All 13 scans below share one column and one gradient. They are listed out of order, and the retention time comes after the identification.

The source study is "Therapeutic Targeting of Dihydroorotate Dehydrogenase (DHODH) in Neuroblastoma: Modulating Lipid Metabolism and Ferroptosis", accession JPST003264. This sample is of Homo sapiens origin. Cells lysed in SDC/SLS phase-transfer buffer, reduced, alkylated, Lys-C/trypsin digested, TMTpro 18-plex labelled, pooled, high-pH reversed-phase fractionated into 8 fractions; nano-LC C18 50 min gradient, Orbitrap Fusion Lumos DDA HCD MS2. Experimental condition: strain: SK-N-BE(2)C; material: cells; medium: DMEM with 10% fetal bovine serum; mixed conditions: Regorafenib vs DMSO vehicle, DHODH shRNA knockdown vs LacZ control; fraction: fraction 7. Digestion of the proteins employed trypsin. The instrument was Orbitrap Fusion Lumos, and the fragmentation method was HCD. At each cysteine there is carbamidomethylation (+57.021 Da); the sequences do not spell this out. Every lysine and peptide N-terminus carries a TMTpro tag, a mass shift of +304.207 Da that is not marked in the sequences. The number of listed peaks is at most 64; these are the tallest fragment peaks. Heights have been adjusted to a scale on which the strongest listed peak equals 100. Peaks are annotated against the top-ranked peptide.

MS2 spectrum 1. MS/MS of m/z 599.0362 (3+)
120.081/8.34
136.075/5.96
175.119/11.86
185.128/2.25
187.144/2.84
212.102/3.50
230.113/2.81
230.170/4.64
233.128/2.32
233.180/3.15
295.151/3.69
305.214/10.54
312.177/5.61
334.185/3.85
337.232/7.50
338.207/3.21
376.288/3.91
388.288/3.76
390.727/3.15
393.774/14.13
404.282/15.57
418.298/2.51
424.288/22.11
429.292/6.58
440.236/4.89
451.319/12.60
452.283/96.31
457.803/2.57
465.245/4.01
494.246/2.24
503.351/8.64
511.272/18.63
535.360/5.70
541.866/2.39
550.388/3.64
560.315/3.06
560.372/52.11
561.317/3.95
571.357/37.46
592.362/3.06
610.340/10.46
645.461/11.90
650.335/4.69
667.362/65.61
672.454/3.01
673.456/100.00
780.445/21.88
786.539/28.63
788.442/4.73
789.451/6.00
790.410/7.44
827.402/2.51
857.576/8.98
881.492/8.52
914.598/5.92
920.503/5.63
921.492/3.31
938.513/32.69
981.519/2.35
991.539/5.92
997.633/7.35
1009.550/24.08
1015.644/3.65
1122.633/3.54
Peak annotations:
mz,ion
175.12,y1 +R
312.18,y2 +H
440.24,y3 +Q
511.27,y4 +A
610.34,y5 +V
667.36,y6 +G
334.19,y6^2+
780.45,y7 +L
390.73,y7^2+
881.49,y8 +T
938.51,y9 +G
1009.55,y10 +A
1122.63,y11 +L
404.28,b1 +V
503.35,b2 +V
560.37,b3 +G
673.46,b4 +L
786.54,b5 +L
857.58,b6 +A
914.60,b7 +G
1015.64,b8 +T
295.15,y2-NH3
494.25,y4-NH3
650.34,y6-NH3
920.50,y9-H2O
921.49,y9-NH3
991.54,y10-H2O
997.63,b8-H2O
376.29,a1
645.46,a4
185.13,LA internal
212.10,AGT-H2O internal
230.11,AGT internal
305.21,cleaved tag
Putative peptide: VVGLLAGTLGVAQHR
Estimated probability: 90%
Runners-up: none in contention
Elution time: 60.9 minutes

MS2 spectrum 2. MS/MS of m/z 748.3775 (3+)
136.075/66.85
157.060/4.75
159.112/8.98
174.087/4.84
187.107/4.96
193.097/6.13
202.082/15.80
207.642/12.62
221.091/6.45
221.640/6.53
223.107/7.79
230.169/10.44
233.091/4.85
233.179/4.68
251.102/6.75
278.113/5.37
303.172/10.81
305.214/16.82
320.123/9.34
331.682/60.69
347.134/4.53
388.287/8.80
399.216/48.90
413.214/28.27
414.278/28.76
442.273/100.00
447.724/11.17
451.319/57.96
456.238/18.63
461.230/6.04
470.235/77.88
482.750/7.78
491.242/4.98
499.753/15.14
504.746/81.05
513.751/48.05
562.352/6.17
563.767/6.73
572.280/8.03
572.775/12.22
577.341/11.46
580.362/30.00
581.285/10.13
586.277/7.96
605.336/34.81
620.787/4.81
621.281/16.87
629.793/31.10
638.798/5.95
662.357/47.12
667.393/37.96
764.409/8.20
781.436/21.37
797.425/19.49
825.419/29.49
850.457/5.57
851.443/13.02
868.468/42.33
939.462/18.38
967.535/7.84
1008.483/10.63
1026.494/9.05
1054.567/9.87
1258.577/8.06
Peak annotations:
mz,ion
451.32,y1 +K
580.36,y2 +E
667.39,y3 +S
781.44,y4 +N
868.47,y5 +S
967.54,y6 +V
1054.57,y7 +S
442.27,b1 +H
221.64,b1^2+
605.34,b2 +Y
303.17,b2^2+
662.36,b3 +G
331.68,b3^2+
825.42,b4 +Y
413.21,b4^2+
939.46,b5 +N
470.24,b5^2+
1026.49,b6 +S
513.75,b6^2+
638.80,b8^2+ +YS
562.35,y2-H2O
764.41,y4-NH3
850.46,y5-H2O
851.44,y5-NH3
461.23,b5-H2O^2+
1008.48,b6-H2O
504.75,b6-H2O^2+
586.28,b7-H2O^2+
1258.58,b8-H2O
629.79,b8-H2O^2+
414.28,a1
577.34,a2
797.43,a4
159.11,SV-CO internal
174.09,NS-CO internal
187.11,SV internal
193.10,YG-CO internal
202.08,NS internal
221.09,YG internal
223.11,SY-CO internal
233.09,SY-H2O internal
251.10,SY internal
278.11,YN internal
136.08,immonium Y
305.21,cleaved tag
Putative peptide: HYGYNSYSVSNSEK
Estimated probability: 99%
Runners-up: none in contention
Elution time: 39.4 minutes

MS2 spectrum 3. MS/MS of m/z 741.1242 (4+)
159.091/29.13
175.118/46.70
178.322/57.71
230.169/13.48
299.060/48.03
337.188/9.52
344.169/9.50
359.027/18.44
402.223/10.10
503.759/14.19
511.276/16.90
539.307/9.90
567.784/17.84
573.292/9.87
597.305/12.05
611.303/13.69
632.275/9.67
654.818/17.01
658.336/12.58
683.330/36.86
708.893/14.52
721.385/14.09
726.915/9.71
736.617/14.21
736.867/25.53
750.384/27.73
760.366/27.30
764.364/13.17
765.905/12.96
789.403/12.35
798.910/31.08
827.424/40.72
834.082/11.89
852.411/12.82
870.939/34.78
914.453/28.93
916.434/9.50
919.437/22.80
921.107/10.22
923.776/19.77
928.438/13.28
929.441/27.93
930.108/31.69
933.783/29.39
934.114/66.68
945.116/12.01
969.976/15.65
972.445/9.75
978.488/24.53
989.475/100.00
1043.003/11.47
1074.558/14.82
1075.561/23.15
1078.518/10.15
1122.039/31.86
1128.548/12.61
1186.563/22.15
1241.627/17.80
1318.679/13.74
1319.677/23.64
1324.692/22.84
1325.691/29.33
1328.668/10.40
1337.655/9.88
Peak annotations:
mz,ion
175.12,y1 +R
764.36,y6
989.48,y8 +PQ
573.29,y9^2+ +R
750.38,y13^2+
798.91,y14^2+ +P
827.42,y15^2+ +G
870.94,y16^2+ +S
914.45,y17^2+ +S
978.49,y18^2+ +Q
1043.00,y19^2+ +E
1078.52,y20^2+ +A
1122.04,y21^2+ +S
1186.56,y22^2+ +E
503.76,b6^2+
567.78,b7^2+ +Q
611.30,b8^2+ +S
654.82,b9^2+ +S
683.33,b10^2+ +G
760.37,b12^2+ +PG
852.41,b14^2+ +PS
658.34,b16^3+ +LR
834.08,b21^3+
344.17,y2-NH3
972.45,y8-NH3
1128.55,y9-NH3
1241.63,y10-NH3
1328.67,y11-NH3
969.98,y18-NH3^2+
789.40,b4-NH3
736.62,parent-H2O^4+
736.87,parent-NH3^4+
159.09,immonium W
Putative peptide: ERESAEQSSGPGPSLRPQNSTTWR
Estimated probability: 99%
Runners-up: none in contention
Elution time: 36.7 minutes

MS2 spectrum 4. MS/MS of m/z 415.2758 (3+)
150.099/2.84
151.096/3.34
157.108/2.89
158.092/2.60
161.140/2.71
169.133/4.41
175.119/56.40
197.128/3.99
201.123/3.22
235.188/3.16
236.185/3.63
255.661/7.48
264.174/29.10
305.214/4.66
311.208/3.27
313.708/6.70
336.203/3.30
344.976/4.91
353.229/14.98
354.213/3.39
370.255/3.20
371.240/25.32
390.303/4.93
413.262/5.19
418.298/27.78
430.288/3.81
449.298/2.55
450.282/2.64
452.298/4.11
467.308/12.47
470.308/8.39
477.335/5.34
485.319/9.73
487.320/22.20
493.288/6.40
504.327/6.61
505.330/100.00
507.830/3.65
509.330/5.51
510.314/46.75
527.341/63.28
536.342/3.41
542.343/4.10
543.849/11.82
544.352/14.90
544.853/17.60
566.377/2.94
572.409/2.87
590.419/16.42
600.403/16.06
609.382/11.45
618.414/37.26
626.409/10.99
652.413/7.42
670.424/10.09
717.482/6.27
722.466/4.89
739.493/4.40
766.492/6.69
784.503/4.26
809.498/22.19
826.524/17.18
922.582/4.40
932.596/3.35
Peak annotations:
mz,ion
175.12,y1 +R
430.29,y3 +VR
527.34,y4 +P
264.17,y4^2+
626.41,y5 +V
313.71,y5^2+
739.49,y6 +I
826.52,y7 +S
418.30,b1 +L
505.33,b2 +S
618.41,b3 +I
717.48,b4 +V
157.11,y1-H2O
158.09,y1-NH3
413.26,y3-NH3
509.33,y4-H2O
510.31,y4-NH3
255.66,y4-NH3^2+
609.38,y5-NH3
722.47,y6-NH3
809.50,y7-NH3
487.32,b2-H2O
600.40,b3-H2O
390.30,a1
477.34,a2
590.42,a3
169.13,VP-CO internal
197.13,VP internal
201.12,SI internal
353.23,PVR internal
452.30,VPVR internal
305.21,cleaved tag
Putative peptide: LSIVPVRR
Estimated probability: 99%
Runners-up: none in contention
Elution time: 41.8 minutes

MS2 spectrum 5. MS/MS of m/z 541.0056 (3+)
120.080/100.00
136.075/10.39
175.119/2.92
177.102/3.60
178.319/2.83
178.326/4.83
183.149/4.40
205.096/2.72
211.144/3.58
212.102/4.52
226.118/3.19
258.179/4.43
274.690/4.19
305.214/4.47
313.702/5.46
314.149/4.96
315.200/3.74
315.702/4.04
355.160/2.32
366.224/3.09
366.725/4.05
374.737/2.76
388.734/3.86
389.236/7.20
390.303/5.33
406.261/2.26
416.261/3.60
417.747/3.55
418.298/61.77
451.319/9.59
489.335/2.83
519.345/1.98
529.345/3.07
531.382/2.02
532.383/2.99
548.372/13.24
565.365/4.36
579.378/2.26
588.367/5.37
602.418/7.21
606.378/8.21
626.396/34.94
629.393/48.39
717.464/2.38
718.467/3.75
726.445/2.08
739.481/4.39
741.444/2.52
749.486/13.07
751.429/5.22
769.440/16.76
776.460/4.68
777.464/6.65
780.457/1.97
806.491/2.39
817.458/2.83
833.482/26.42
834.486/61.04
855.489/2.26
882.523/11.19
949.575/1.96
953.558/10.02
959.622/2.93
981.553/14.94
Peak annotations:
mz,ion
175.12,y1 +R
416.26,y3 +LQ
529.35,y4 +L
626.40,y5 +P
313.70,y5^2+
739.48,y6 +L
406.26,b1 +T
519.35,b2 +L
606.38,b3 +S
769.44,b4 +Y
882.52,b5 +L
588.37,b3-H2O
751.43,b4-H2O
741.44,a4
136.08,immonium Y
305.21,cleaved tag
Putative peptide: TLSYLLPLLQR
Estimated probability: 99%
Runners-up: none in contention
Elution time: 64.7 minutes

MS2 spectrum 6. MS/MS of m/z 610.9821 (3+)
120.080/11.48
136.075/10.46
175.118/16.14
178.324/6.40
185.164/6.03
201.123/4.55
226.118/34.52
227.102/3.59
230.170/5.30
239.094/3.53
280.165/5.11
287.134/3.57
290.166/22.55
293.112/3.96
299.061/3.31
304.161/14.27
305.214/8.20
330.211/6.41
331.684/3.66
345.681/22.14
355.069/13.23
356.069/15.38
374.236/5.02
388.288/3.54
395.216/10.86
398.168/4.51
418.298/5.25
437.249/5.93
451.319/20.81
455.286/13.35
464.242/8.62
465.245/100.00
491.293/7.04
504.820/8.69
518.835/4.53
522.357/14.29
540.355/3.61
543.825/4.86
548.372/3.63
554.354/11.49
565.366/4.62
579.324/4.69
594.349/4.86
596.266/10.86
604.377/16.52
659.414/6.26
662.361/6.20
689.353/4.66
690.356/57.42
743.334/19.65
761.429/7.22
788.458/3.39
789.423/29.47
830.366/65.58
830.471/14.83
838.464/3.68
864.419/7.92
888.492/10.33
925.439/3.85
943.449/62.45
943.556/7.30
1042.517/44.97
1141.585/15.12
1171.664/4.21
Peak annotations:
mz,ion
175.12,y1 +R
304.16,y2 +E
596.27,y4 +YE
743.33,y5 +F
830.37,y6 +S
943.45,y7 +I
1042.52,y8 +V
1141.59,y9 +V
465.25,b1 +C
690.36,b3 +PQ
789.42,b4 +V
888.49,b5 +V
287.13,y2-NH3
925.44,y7-H2O
437.25,a1
662.36,a3
761.43,a4
201.12,IS internal
226.12,PQ internal
293.11,YE internal
398.17,SFY internal
120.08,immonium F
136.08,immonium Y
305.21,cleaved tag
Putative peptide: CPQVVISFYEER
Estimated probability: 99%
Runners-up: none in contention
Elution time: 58.3 minutes

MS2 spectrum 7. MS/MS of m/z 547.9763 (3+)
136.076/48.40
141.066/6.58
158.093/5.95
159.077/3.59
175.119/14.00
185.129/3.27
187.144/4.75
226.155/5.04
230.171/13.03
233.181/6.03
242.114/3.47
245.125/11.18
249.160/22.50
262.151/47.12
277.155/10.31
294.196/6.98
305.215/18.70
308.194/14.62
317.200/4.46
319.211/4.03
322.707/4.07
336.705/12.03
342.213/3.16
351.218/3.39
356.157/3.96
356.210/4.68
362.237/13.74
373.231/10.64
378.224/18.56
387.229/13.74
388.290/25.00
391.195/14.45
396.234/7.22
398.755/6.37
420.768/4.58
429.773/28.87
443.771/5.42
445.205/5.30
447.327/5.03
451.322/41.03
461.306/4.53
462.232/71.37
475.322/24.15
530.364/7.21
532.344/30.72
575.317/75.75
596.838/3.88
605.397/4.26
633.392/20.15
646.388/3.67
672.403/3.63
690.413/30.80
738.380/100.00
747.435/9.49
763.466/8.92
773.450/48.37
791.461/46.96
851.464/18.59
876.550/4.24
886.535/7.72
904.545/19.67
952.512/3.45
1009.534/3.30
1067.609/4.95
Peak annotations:
mz,ion
175.12,y1 +R
262.15,y2 +S
391.20,y3 +E
462.23,y4 +A
575.32,y5 +I
738.38,y6 +Y
851.46,y7 +L
952.51,y8 +T
1009.53,y9 +G
362.24,b1 +G
475.32,b2 +L
532.34,b3 +G
633.39,b4 +T
690.41,b5 +G
791.46,b6 +T
904.55,b7 +L
1067.61,b8 +Y
158.09,y1-NH3
245.13,y2-NH3
445.21,y4-NH3
672.40,b5-H2O
773.45,b6-H2O
886.54,b7-H2O
447.33,a2
605.40,a4
763.47,a6
876.55,a7
141.07,GT-H2O internal
159.08,GT internal
185.13,IA internal
249.16,LY-CO internal
277.16,LY internal
136.08,immonium Y
305.22,cleaved tag
Putative peptide: GLGTGTLYIAESR
Estimated probability: 99%
Runners-up: none in contention
Elution time: 52.0 minutes

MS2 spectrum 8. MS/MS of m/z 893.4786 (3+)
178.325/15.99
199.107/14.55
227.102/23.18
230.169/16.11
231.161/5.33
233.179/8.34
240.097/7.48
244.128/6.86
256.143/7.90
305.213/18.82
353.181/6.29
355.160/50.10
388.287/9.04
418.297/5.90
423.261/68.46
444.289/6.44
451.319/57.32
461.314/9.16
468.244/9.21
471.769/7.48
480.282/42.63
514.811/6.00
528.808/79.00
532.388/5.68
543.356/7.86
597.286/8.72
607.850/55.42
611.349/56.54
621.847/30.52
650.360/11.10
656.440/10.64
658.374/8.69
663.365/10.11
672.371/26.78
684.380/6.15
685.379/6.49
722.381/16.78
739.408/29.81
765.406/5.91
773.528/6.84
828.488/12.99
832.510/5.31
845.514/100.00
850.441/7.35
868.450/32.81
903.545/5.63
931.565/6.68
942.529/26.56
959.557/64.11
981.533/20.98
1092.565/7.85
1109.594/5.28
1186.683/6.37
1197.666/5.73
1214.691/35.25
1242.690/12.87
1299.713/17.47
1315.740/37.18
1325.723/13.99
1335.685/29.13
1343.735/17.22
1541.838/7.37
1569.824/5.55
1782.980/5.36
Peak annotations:
mz,ion
451.32,y1 +K
611.35,y2 +C
739.41,y3 +Q
868.45,y4 +E
981.53,y5 +L
1109.59,y6 +Q
1335.69,y8 +PE
461.31,b1 +R
231.16,b1^2+
845.51,b5
423.26,b5^2+
959.56,b6 +N
480.28,b6^2+
528.81,b7^2+ +P
1242.69,b8 +W
621.85,b8^2+
1343.74,b9 +T
672.37,b9^2+
1569.82,b11 +PE
722.38,y3-NH3
850.44,y4-H2O
1092.57,y6-NH3
543.36,b2-NH3
656.44,b3-NH3
828.49,b5-NH3
942.53,b6-NH3
471.77,b6-NH3^2+
1325.72,b9-H2O
663.37,b9-H2O^2+
532.39,a2
931.57,a6
1214.69,a8
1315.74,a9
1541.84,a11
199.11,TP internal
227.10,PE internal
355.16,PEQ internal
468.24,PEQL internal
597.29,PEQLE internal
305.21,cleaved tag
Putative peptide: RVIGDNPWTPEQLEQCK
Estimated probability: 99%
Runners-up: none in contention
Elution time: 53.0 minutes

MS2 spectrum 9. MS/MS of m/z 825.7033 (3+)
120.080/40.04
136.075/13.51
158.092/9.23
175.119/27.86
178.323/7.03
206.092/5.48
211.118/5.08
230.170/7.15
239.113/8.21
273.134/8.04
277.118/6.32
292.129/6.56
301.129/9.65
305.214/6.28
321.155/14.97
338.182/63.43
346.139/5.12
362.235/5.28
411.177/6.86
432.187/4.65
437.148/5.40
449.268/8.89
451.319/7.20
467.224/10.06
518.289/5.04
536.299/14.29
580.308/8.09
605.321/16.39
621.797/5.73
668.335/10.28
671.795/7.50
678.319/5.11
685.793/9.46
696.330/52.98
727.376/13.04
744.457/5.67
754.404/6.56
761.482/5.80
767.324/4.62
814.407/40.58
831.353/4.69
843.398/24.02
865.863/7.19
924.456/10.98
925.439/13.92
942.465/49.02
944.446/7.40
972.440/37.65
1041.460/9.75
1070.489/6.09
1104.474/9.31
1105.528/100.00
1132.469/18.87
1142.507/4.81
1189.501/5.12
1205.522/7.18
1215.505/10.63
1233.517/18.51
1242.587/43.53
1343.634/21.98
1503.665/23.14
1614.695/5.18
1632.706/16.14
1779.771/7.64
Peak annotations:
mz,ion
175.12,y1 +R
338.18,y2 +Y
467.22,y3 +E
580.31,y4 +L
727.38,y5 +F
814.41,y6 +S
942.47,y7 +Q
1105.53,y8 +Y
1242.59,y9 +H
621.80,y9^2+
1343.63,y10 +T
1503.67,y11 +C
1632.71,y12 +E
1779.77,y13 +F
362.24,b1 +G
449.27,b2 +S
536.30,b3 +S
696.33,b4 +C
843.40,b5 +F
972.44,b6 +E
1132.47,b7 +C
1233.52,b8 +T
685.79,b9^2+ +H
767.32,b10^2+ +Y
831.35,b11^2+ +Q
158.09,y1-NH3
321.16,y2-NH3
924.46,y7-H2O
925.44,y7-NH3
1614.70,y12-H2O
518.29,b3-H2O
678.32,b4-H2O
1215.51,b8-H2O
865.86,b12-H2O^2+
668.34,a4
944.45,a6
1104.47,a7
1205.52,a8
211.12,TH-CO internal
239.11,TH internal
273.13,HY-CO internal
277.12,FE internal
292.13,YQ internal
301.13,HY internal
437.15,CFE internal
120.08,immonium F
136.08,immonium Y
305.21,cleaved tag
Putative peptide: GSSCFECTHYQSFLEYR
Estimated probability: 99%
Runners-up: none in contention
Elution time: 51.9 minutes

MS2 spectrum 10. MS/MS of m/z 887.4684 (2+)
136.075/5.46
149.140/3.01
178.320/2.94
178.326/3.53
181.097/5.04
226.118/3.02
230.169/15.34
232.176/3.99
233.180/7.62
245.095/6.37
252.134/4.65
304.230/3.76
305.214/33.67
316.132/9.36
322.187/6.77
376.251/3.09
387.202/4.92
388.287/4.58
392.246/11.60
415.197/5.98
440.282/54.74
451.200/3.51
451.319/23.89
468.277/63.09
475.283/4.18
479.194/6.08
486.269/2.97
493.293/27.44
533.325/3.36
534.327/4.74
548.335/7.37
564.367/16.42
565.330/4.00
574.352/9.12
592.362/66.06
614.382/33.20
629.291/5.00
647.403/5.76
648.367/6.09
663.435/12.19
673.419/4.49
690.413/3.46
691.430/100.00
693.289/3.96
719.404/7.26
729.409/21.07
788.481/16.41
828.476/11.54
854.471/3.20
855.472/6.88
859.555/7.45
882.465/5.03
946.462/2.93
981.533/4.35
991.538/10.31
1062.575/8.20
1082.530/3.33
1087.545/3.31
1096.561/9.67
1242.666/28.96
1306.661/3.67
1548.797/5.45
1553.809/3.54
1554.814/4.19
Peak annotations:
mz,ion
451.32,y1 +K
614.38,y2 +Y
729.41,y3 +D
828.48,y4 +V
991.54,y5 +Y
1062.58,y6 +A
1306.66,y8 +PM[Oxidation]
468.28,b1 +Y
565.33,b2 +P
946.46,b5 +M[Oxidation]AY
1242.67,y8-CH4SO
648.37,b3-CH4SO
719.40,b4-CH4SO
882.47,b5-CH4SO
981.53,b6-CH4SO
1096.56,b7-CH4SO
440.28,a1
855.47,parent-CH4SO^2+
316.13,PM[Oxidation]A internal
479.19,PM[Oxidation]AY internal
693.29,PM[Oxidation]AYVD internal
136.08,immonium Y
305.21,cleaved tag
Putative peptide: YPM[Oxidation]AYVDYK
Estimated probability: 99%
Runners-up: none in contention
Elution time: 50.8 minutes

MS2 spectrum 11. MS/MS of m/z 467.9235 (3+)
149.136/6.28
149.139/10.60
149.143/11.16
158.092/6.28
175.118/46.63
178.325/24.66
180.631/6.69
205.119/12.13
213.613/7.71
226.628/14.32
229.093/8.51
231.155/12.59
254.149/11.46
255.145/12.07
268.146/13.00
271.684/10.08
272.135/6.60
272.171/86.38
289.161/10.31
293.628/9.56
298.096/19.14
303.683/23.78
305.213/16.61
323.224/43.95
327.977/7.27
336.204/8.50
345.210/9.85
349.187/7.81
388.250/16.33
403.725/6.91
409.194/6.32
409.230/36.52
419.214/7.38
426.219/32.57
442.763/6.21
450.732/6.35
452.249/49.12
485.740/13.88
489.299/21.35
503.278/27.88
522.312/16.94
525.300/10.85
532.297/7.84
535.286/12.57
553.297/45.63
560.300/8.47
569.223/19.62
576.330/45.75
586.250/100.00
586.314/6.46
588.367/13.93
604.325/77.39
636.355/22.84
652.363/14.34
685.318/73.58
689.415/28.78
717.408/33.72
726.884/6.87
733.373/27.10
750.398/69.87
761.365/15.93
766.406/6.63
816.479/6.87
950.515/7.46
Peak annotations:
mz,ion
175.12,y1 +R
272.17,y2 +P
409.23,y3 +H
205.12,y3^2+
522.31,y4 +L
636.36,y5 +N
750.40,y6 +N
950.52,y8 +TV
452.25,b1 +M[Oxidation]
553.30,b2 +T
652.36,b3 +V
766.41,b4 +N
158.09,y1-NH3
255.15,y2-NH3
733.37,y6-NH3
489.30,b2-CH4SO
535.29,b2-H2O
588.37,b3-CH4SO
525.30,a2
305.21,cleaved tag
Putative peptide: M[Oxidation]TVNNLHPR
Estimated probability: 99%
Runners-up: none in contention
Elution time: 27.9 minutes

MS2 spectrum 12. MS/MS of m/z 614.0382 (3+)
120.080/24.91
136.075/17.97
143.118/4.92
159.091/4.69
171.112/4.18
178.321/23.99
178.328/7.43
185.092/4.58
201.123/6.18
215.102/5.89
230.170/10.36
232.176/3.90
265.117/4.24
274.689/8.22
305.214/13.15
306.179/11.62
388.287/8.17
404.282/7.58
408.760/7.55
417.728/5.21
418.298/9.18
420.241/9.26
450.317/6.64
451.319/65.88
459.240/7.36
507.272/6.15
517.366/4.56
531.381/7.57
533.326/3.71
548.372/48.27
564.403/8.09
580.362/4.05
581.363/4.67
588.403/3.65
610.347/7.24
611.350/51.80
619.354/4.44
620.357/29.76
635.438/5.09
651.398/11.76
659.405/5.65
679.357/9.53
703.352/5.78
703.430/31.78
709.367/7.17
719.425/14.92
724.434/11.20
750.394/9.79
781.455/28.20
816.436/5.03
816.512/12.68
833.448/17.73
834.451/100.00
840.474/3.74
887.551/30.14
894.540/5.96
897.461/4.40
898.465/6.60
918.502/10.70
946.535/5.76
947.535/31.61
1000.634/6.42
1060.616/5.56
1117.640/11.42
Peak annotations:
mz,ion
451.32,y1 +K
548.37,y2 +P
274.69,y2^2+
840.47,y4 +YE
404.28,b1 +V
517.37,b2 +L
588.40,b3 +A
703.43,b4 +D
816.51,b5 +L
887.55,b6 +A
1000.63,b7 +I
659.41,y3-H2O
136.08,immonium Y
305.21,cleaved tag
Putative peptide: VLADLAIYEPK
Estimated probability: 99%
Runners-up: none in contention
Elution time: 62.9 minutes

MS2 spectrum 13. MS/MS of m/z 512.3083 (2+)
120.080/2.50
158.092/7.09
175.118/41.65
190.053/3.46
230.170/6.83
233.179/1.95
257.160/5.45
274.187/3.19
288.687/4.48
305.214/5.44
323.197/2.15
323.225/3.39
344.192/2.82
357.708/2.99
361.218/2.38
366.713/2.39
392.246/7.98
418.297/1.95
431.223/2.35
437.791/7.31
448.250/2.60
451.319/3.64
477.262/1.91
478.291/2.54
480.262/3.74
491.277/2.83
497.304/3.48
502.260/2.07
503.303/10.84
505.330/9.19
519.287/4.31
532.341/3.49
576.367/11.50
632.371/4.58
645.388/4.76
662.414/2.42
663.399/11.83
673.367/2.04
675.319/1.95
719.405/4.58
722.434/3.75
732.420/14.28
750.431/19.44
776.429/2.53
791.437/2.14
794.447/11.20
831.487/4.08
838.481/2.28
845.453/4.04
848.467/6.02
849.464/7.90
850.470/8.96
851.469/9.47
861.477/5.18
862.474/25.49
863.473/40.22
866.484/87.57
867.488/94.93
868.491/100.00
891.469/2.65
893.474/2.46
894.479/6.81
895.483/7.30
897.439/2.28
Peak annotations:
mz,ion
175.12,y1 +R
274.19,y2 +V
361.22,y3 +S
448.25,y4 +S
519.29,y5 +A
632.37,y6 +I
392.25,b1 +S
505.33,b2 +I
576.37,b3 +A
663.40,b4 +S
750.43,b5 +S
158.09,y1-NH3
257.16,y2-NH3
344.19,y3-NH3
431.22,y4-NH3
502.26,y5-NH3
645.39,b4-H2O
732.42,b5-H2O
831.49,b6-H2O
722.43,a5
503.30,parent-H2O^2+
305.21,cleaved tag
Putative peptide: SIASSVR
Estimated probability: 99%
Runners-up: none in contention
Elution time: 33.4 minutes